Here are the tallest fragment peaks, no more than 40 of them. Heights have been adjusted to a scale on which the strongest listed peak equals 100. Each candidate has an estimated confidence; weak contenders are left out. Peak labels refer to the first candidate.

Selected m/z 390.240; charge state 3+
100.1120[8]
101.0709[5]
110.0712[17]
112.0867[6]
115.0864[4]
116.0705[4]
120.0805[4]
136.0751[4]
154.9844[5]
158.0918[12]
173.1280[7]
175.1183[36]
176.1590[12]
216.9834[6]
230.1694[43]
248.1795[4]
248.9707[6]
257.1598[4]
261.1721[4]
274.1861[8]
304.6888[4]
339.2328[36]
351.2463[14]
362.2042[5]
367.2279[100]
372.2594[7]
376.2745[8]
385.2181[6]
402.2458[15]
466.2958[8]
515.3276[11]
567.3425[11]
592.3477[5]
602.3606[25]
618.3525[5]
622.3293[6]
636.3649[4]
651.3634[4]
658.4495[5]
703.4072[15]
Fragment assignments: 175.1183 y1+, 274.1861 y2+, 402.2458 y3+, 515.3276 y4+, 602.3606 y5+, 703.4072 y6+, 367.2279 b1+, 466.2958 b2+, 567.3425 b3+, 158.0918 y1-NH3+, 257.1598 y2-NH3+, 385.2181 y3-NH3+, 636.3649 b4-H2O+, 339.2328 a1+, 101.0709 immonium Q, 110.0712 immonium H, 112.0867 immonium R-NH3, 230.1694 cleaved tag
Ranked matches:
  (+229.16)-HVTSLQVR: confident, 99%
Calculated monoisotopic mass: 1167.6927 Da
Share of listed intensity explained: 73%
Cleavages seen: 7 of 7
Order taken from the database: none

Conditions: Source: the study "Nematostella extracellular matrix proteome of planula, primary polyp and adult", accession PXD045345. The biological source of the sample is Nematostella vectensis. Sample details: material: decellularized mesoglea (extracellular matrix). Protein cleavage by trypsin. Note that the instrument was Q Exactive.